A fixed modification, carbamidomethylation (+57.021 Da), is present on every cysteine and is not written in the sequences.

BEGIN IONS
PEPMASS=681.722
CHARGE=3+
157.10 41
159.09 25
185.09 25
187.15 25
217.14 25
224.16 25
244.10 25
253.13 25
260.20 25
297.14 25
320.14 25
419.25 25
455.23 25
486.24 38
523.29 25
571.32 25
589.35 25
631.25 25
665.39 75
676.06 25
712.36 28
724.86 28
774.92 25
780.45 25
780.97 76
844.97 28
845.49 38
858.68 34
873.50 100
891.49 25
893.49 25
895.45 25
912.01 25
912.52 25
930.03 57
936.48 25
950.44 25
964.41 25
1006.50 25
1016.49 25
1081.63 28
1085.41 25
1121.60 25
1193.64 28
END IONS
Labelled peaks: b2 at 185.09; y5 at 665.39; y13++ at 780.45; y14++ at 844.97; y15++ at 873.50; y16++ at 930.03
Match: SPLGEVAIRDIVQFVPFR
Confidence: good
PTMs: none | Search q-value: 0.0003 | Organism: Homo sapiens | Residues the ladder does not order: S1-P2, V6-Q13, F14-R18

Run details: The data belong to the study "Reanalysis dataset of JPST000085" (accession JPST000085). The origin of the sample is Homo sapiens. Cleavage enzyme: trypsin. Note that the instrument was TripleTOF 5600.